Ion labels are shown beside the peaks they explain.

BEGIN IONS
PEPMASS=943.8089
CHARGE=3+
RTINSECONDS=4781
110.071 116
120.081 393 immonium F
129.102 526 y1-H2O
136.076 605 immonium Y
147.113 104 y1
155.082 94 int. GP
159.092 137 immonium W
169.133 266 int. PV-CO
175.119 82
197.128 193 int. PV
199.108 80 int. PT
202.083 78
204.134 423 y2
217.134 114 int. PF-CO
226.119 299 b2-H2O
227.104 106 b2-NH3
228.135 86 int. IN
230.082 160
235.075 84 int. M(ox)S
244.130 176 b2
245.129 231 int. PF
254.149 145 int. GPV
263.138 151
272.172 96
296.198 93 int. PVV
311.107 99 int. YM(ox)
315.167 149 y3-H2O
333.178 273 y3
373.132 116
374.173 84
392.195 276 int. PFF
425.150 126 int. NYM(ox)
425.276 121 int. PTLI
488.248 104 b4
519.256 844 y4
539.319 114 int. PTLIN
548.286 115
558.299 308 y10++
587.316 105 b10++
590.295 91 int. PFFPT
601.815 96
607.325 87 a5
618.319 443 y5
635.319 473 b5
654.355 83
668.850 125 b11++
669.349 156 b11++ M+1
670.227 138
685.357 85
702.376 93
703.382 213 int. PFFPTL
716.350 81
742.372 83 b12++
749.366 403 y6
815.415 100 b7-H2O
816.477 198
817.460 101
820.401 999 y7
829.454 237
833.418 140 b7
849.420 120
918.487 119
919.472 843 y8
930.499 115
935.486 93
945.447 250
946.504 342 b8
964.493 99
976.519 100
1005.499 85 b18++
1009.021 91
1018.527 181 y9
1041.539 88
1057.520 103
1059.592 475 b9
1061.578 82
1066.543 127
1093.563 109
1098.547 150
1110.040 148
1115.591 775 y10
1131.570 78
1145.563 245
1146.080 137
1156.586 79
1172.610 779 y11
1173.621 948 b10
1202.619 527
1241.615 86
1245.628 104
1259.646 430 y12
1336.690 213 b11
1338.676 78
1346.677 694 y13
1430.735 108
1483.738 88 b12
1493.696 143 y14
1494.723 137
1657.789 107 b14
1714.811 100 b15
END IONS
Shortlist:
#1 DKPFFPTLINYM(ox)SSGPVVAMVWEGK (confident)
Modified residues: oxidation on M12
Elemental formula: C132H197N29O36S2
Theoretical neutral mass: 2828.3917 Da
Mass error: +4.6 ppm
Bonds covered: 21 of 24
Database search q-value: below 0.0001
Neutral mass: 2828.405 Da
Order not fixed by the main ion series: D1-K2, P3-F4, P6-T7

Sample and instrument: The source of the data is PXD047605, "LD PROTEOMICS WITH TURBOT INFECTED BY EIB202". Species sampled: Scophthalmus maximus. Experimental condition: material: liver lipid droplets; time: 48 hours post-injection; treatment: PBS injection (control). The proteins underwent trypsin digestion. Measured on Q Exactive HF (HCD).